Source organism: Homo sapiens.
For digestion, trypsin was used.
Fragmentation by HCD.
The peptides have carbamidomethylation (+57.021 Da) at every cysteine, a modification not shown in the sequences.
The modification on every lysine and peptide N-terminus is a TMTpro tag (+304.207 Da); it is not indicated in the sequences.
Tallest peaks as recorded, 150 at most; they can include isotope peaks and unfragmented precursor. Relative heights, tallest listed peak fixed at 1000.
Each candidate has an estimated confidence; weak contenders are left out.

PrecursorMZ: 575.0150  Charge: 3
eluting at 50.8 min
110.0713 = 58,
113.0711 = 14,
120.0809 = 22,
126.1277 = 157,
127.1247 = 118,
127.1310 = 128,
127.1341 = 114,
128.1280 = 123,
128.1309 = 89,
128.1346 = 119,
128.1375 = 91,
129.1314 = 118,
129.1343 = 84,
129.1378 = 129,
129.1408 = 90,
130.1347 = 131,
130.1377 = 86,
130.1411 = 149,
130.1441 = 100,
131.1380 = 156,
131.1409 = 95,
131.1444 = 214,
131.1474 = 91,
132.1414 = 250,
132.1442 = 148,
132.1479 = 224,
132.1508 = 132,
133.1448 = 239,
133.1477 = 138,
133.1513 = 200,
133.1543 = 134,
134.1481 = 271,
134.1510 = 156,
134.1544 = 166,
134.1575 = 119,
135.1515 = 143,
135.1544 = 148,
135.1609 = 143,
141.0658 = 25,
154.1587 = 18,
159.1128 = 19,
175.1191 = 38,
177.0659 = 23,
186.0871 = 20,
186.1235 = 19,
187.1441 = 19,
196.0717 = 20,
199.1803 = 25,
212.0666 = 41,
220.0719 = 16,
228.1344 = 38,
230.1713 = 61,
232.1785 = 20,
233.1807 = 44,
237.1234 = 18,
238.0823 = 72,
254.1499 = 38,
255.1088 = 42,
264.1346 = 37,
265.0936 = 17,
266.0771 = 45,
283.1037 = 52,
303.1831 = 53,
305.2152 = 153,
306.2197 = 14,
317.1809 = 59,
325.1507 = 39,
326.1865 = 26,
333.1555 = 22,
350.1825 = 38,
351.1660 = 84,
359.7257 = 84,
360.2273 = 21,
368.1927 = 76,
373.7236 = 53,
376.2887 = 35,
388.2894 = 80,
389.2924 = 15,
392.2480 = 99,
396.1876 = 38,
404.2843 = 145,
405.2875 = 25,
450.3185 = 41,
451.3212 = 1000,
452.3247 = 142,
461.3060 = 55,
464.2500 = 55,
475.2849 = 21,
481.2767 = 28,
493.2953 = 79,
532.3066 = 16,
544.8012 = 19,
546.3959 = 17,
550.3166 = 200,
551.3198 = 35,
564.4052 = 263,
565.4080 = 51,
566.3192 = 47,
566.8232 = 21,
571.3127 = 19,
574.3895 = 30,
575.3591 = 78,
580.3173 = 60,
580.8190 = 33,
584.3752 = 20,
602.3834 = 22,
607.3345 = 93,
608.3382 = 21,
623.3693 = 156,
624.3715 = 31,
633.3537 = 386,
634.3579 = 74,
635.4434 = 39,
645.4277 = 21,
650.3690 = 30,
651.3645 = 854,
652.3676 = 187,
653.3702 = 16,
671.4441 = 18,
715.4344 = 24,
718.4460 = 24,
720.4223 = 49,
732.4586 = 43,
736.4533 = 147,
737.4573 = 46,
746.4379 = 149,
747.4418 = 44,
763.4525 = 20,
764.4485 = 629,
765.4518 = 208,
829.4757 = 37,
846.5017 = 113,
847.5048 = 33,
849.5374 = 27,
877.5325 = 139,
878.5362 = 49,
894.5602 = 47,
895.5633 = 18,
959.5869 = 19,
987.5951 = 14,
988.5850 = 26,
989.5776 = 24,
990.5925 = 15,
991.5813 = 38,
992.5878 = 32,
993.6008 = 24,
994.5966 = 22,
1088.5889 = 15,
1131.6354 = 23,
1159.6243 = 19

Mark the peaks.
y1 +K at 451.3212; y2 +I at 564.4052; y3 +A at 635.4434; y4 +N[Ammonia-loss] at 732.4586; y5 +N at 846.5017; y6 +L at 959.5869; b1 +S at 392.2480; b2 +T at 493.2953; b3 +G at 550.3166; b4 +T at 651.3645; b5 +L at 764.4485; b6 +L at 877.5325; b7 +N at 991.5813; b8 +N[Ammonia-loss] at 1088.5889; b9 +A at 1159.6243; y2-H2O at 546.3959; y4-NH3 at 715.4344; y5-NH3 at 829.4757; b2-H2O at 475.2849; b3-H2O at 532.3066; b4-H2O at 633.3537; b5-H2O at 746.4379; a4 at 623.3693; a5 at 736.4533; a6 at 849.5374; a9 at 1131.6354; NN[Ammonia-loss] internal at 212.0666; LN internal at 228.1344; NN[Ammonia-loss]A internal at 283.1037; LNN[Ammonia-loss] internal at 325.1507; LNN[Ammonia-loss]A internal at 396.1876; intact tag at 305.2152; tag reporter at 126.1277; tag reporter at 127.1247; tag reporter at 127.1310; tag reporter at 127.1341; tag reporter at 128.1280; tag reporter at 128.1309; tag reporter at 128.1346; tag reporter at 128.1375; tag reporter at 129.1314; tag reporter at 129.1343; tag reporter at 129.1378; tag reporter at 129.1408; tag reporter at 130.1347; tag reporter at 130.1377; tag reporter at 130.1411; tag reporter at 130.1441; tag reporter at 131.1380; tag reporter at 131.1409; tag reporter at 131.1444; tag reporter at 131.1474; tag reporter at 132.1414; tag reporter at 132.1442; tag reporter at 132.1479; tag reporter at 132.1508; tag reporter at 133.1448; tag reporter at 133.1477; tag reporter at 133.1513; tag reporter at 133.1543; tag reporter at 134.1481; tag reporter at 134.1510; tag reporter at 134.1544; tag reporter at 134.1575; tag reporter at 135.1515; tag reporter at 135.1544; tag reporter at 135.1609; intact tag iso1 at 306.2197; y1 iso1 at 452.3247; b3 iso1 at 551.3198; y2 iso1 at 565.4080; a4 iso1 at 624.3715; b4-H2O iso1 at 634.3579; b4 iso1 at 652.3676; b4 iso2 at 653.3702; a5 iso1 at 737.4573; b5-H2O iso1 at 747.4418; b5 iso1 at 765.4518; y5 iso1 at 847.5048; b6 iso1 at 878.5362; b7 iso1 at 992.5878

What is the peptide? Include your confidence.
STGTLLNN[Ammonia-loss]AIK - 90%

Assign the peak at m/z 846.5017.
m/z 846.5017 is labelled y5, which refers to the last 5 residues (NNAIK), charge 1+.

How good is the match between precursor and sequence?
A theoretical m/z of 575.0130 puts the error at +3.4 ppm.